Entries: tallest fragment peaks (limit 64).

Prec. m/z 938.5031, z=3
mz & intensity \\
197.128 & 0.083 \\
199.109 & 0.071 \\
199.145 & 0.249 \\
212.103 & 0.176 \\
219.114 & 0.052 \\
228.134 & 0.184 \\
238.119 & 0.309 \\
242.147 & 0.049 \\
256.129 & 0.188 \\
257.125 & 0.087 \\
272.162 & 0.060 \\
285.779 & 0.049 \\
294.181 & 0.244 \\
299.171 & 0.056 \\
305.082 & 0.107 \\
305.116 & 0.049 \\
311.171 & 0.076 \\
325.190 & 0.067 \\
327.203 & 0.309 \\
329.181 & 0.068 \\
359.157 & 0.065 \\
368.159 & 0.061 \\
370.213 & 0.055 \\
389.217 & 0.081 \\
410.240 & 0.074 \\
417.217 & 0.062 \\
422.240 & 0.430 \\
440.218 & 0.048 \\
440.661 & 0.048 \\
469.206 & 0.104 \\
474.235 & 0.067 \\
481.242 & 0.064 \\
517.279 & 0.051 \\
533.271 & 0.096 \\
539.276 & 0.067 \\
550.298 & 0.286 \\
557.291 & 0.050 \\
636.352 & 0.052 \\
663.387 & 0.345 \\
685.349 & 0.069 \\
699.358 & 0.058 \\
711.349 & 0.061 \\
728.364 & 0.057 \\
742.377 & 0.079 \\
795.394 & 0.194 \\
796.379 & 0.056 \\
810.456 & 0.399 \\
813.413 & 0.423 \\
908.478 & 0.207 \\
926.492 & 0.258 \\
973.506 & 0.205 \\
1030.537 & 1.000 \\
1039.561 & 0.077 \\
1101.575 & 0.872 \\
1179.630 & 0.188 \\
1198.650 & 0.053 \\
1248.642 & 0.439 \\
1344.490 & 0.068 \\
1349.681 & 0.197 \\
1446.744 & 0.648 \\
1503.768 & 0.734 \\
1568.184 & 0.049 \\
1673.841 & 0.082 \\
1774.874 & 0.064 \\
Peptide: VVQTEGAGALLTGIGPTFAGYFLQGAFK - confident
Mods: none | Bonds covered: 21 of 27 | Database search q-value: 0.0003 | Protein: Mitochondrial phosphate carrier protein (SMACR_04143, A0A8S8ZS97) | Protein positions: 75-102 | Species: Sordaria macrospora | Precursor neutral mass: 2812.487 Da
Fragment annotation: 1030.537 y9, 1101.575 y10, 1503.768 y14, 1446.744 y13, 1248.642 y11, 422.240 y4, 813.413 b9, 810.456 y7, 663.387 y6, 327.203 b3, 238.119 int. GPT-H2O, 550.298 y5, 926.492 b10, 199.145 b2, 294.181 y2, 908.478 b10-H2O, 973.506 y8, 1349.681 y12, 795.394 b9-H2O, 1179.630 b13-H2O, 256.129 int. GPT, 228.134 int. VQ, 533.271 y5-NH3, 257.125 int. QGA, 1673.841 y16, 389.217 int. FLQ, 742.377 b8, 1039.561 b11, 311.171 int. VQT-H2O, 410.240 b4-H2O, 199.109 int. PT, 685.349 b7, 329.181 int. VQT, 474.235 int. PTFAG, 325.190 int. GIGP, 539.276 b5-H2O, 359.157 int. QTE, 481.242 int. GYFL, 368.159 int. GYF, 272.162 int. LTG, 299.171 int. LQG, 796.379 b9-NH3, 219.114 int. FA, 557.291 b5

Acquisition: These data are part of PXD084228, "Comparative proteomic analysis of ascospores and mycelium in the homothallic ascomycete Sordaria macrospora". Source organism: Sordaria macrospora. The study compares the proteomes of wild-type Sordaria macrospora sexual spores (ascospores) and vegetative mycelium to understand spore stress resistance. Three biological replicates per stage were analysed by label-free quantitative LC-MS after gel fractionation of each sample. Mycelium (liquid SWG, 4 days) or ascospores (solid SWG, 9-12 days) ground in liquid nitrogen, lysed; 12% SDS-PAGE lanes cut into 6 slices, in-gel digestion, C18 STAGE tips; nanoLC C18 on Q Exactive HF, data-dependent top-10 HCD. Sample conditions: genotype: wild type; medium: SWG medium. For digestion, trypsin was used. Note that the data were acquired on Q Exactive HF with HCD fragmentation.